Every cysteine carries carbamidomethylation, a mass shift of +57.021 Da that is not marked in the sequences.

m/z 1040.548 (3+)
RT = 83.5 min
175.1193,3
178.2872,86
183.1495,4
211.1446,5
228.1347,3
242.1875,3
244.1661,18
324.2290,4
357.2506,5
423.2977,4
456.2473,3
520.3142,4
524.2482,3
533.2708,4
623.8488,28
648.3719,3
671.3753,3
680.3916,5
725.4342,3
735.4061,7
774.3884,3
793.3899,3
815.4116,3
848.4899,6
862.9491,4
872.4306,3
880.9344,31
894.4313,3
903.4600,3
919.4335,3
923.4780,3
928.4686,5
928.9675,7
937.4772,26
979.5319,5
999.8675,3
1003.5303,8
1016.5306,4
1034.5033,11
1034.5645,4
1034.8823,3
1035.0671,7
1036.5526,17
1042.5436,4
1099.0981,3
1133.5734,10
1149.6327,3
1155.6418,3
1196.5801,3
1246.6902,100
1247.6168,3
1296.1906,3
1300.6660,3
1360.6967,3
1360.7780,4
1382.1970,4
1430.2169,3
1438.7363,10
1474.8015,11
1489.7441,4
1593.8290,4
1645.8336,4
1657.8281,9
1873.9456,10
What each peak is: 1246.6902 y_11, 880.9344 b_16^2, 623.8488 y_11^2, 937.4772 b_17^2, 244.1661 y_2, 1036.5526 y_9, 1034.5033 b_9, 1474.8015 y_13, 1438.7363 b_26^2, 1133.5734 b_10, 1873.9456 b_17, 928.9675 b_17-NH3^2, 735.4061 y_6, 1035.0671 y_19-H2O^2 M+1, 848.4899 y_7, 680.3916 y_12^2, 357.2506 y_3, 979.5319 y_8, 211.1446 int(IP), 928.4686 b_17-H2O^2, 1489.7441 b_13, 1042.5436 b_19^2, 1382.1970 b_25^2, 1034.5645 y_19-H2O^2, 520.3142 y_4, 1645.8336 b_15, 183.1495 int(IP-CO), 324.2290 int(IPL), 1149.6327 y_10, 1247.6168 b_11, 1360.6967 b_12, 242.1875 b_2, 671.3753 b_6, 456.2473 int(VNLE), 1430.2169 b_26-NH3^2, 228.1347 int(NL), 1300.6660 b_24^2, 648.3719 y_5, 903.4600 b_8
Sequence: IKNSVETMMVNLEGVDIPLGMISQYLPK
Probability: 99%
Molecular formula: C138H231N33O42S3
Intensity explained: 69%
From protein: D-tagatose-1,6-bisphosphate aldolase subunit GatZ (gatZ, P0C8J8)
Residues: 358-385
Neutral mass: 3118.622 Da
Residues the ladder does not order: I1-K2, N3-E6, T7-M8, G14-V15, P27-K28

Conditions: Sample: Escherichia coli. Sample conditions: fraction: peptide SEC fraction 6. Digestion: trypsin. The mass spectrometer used was Orbitrap Fusion Lumos, with HCD as the fragmentation method.